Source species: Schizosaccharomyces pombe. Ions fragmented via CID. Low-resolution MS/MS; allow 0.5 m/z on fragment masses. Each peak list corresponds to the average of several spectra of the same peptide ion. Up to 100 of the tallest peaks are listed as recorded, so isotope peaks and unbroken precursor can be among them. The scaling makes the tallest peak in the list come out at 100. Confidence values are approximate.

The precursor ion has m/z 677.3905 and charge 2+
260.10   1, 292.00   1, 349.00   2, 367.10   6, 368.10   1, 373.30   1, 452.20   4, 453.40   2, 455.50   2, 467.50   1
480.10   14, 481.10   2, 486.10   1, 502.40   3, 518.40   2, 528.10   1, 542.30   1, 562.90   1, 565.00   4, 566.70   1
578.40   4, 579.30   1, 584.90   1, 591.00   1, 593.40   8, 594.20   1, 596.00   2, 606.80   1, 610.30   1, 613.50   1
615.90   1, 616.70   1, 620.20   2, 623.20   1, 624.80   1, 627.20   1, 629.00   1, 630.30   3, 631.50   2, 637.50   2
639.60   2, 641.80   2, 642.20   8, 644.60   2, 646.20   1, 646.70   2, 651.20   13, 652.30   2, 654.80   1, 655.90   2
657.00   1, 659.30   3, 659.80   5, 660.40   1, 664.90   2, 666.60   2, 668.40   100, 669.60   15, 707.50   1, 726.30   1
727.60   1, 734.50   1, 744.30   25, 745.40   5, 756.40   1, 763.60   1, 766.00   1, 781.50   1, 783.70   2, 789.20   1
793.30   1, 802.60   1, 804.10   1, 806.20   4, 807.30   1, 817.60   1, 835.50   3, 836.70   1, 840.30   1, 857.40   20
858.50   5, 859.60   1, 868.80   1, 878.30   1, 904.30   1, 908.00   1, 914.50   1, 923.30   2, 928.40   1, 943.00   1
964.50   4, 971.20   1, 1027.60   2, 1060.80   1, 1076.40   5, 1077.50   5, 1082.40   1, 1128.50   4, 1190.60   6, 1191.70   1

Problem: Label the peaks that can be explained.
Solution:
m/z 502.40: y4
m/z 630.30: y5
m/z 744.30: y6
m/z 857.40: y7
m/z 1027.60: y9
m/z 1128.50: y10
m/z 367.10: b4-NH3
m/z 480.10: b5-NH3
m/z 964.50: b9-NH3
m/z 1076.40: b10-H2O
m/z 1077.50: b10-NH3
m/z 1190.60: b11-NH3
m/z 668.40: p-H2O^2+
m/z 368.10: b4-NH3 isotope
m/z 481.10: b5-NH3 isotope
m/z 745.40: y6 isotope
m/z 858.50: y7 isotope
m/z 1191.70: b11-NH3 isotope

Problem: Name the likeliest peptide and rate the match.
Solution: QPTGLINQELIK
ID confidence: firm, 99%

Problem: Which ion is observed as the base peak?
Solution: It is p-H2O^2+ at m/z 668.40: the whole peptide after loss of water.

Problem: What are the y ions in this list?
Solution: y4, y5, y6, y7, y9 and y10.

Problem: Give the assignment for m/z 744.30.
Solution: Ion: y6. m/z: 744.30. Corresponds to the last 6 residues (NQELIK), charge 1+.

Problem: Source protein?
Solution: Ribosome biogenesis protein bms1 (bms1, O94653), residues 418 to 429.